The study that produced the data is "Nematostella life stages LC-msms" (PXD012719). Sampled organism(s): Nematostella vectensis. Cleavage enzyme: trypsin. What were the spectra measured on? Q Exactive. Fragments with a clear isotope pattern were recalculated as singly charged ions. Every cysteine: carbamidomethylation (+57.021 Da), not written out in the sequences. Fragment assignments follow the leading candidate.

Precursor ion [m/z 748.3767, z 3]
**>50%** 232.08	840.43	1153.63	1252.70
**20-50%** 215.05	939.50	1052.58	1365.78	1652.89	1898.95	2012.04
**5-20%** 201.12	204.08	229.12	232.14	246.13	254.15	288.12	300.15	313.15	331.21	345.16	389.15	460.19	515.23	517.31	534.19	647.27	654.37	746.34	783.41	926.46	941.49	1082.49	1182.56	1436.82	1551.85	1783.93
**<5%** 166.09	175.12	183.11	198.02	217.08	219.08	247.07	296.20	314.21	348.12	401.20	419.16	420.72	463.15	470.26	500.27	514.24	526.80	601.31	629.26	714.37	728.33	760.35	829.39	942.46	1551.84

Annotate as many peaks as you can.
175.12 is y1 +R, 232.14 is y2 +G, 331.21 is y3 +V, 517.31 is y5 +SV, 654.37 is y6 +H, 783.41 is y7 +E, 840.43 is y8 +G, 420.72 is y8^2+, 939.50 is y9 +V, 470.26 is y9^2+, 1052.58 is y10 +L, 526.80 is y10^2+, 1153.63 is y11 +T, 1252.70 is y12 +V, 1365.78 is y13 +L, 1436.82 is y14 +A, 1551.85 is y15 +D, 1652.89 is y16 +T, 1783.93 is y17 +M, 1898.95 is y18 +D, 2012.04 is y19 +I, 232.08 is b2 +AC, 345.16 is b3 +I, 460.19 is b4 +D, 204.08 is a2, 183.11 is internal VT-H2O, 201.12 is internal VT, 217.08 is internal TD, 219.08 is internal DM-CO, 229.12 is internal ID, 247.07 is internal DM, 288.12 is internal TDA, 296.20 is internal LVT-H2O, 300.15 is internal DAL, 314.21 is internal LVT, 348.12 is internal DMT, 389.15 is internal CID, 401.20 is internal TDAL, 419.16 is internal MTDA, 463.15 is internal DMTD

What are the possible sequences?
ACIDMTDALVTLVGEHSVVGR (99%)

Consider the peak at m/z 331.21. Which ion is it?
Peak m/z 331.21 -> y3: the last 3 residues (VGR), charge 1+.

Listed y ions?
y1, y2, y3, y5, y6, y7, y8, y9, y10, y11, y12, y13, y14, y15, y16, y17, y18 and y19.

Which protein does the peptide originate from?
Superoxide dismutase [Cu-Zn] (NEMVEDRAFT_v1g165732, A7S2P2), residues 96 to 116.

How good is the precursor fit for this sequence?
theoretical_mz=748.3768; error=-0.1 ppm.